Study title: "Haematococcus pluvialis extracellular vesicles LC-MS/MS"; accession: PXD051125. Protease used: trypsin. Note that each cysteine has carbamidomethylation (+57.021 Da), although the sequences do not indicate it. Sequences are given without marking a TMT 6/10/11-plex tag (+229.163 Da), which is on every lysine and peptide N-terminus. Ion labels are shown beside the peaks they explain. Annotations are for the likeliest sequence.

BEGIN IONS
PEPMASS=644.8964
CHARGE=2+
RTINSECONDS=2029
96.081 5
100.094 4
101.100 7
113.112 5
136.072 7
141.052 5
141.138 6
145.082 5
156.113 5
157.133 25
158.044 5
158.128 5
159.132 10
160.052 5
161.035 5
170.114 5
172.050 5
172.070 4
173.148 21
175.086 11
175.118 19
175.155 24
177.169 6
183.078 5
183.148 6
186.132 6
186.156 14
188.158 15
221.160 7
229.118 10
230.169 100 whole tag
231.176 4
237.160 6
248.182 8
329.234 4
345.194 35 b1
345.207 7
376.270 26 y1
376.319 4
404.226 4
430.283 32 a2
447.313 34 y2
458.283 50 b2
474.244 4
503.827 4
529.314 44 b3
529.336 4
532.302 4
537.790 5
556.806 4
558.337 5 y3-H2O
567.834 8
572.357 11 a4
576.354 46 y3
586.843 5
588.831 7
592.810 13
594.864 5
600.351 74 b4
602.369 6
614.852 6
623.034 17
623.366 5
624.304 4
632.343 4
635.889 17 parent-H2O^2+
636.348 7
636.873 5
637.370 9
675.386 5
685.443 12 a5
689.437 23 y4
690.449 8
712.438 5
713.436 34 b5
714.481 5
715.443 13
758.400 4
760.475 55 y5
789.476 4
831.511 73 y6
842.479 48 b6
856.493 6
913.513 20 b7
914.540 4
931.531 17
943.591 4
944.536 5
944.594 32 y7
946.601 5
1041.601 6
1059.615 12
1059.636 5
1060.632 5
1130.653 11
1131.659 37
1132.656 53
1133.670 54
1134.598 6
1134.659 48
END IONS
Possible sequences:
- DIAAIEAK - secure, 99%
Modifications: only the fixed ones
Formula: C52[13C]8H103N11[15N]2O17
Bond coverage: 7 of 7
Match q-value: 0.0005
Measured neutral mass: 1287.778 Da